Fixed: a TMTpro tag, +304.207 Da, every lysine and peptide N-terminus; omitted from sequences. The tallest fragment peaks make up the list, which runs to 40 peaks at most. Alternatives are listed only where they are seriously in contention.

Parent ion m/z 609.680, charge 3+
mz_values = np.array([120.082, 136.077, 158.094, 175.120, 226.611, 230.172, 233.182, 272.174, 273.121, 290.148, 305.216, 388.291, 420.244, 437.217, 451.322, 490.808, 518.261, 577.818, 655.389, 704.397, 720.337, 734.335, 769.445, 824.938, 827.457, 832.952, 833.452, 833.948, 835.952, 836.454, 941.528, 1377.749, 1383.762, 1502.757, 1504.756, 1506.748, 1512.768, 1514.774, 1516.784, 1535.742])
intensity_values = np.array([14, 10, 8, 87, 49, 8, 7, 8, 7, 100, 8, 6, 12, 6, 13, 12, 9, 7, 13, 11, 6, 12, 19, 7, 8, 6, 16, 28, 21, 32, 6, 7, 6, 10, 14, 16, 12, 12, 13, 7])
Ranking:
1) DQKLSELDDR [0.99]
Measured neutral mass: 1826.018 Da | Order not fixed by the main ion series: Q2-K3, S5-E6, L7-D8
Marked peaks:
158.094 → y1-NH3
175.120 → y1
273.121 → y2-NH3
290.148 → y2
305.216 → tag ion
420.244 → b1
490.808 → b3 2+
518.261 → y4
655.389 → b6 2+
704.397 → y9 2+
734.335 → y6
769.445 → b8 2+

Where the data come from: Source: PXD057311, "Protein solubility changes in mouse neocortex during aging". Organism of origin: Mus musculus. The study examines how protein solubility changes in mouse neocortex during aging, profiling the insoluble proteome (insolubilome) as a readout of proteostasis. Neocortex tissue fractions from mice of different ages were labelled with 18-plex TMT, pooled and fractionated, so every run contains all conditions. Conditions of this sample: run type: fraction series; material: neocortex; fraction: basic pH fraction 54. Digestion: trypsin. Fragmentation: HCD; instrument: Orbitrap Exploris 480.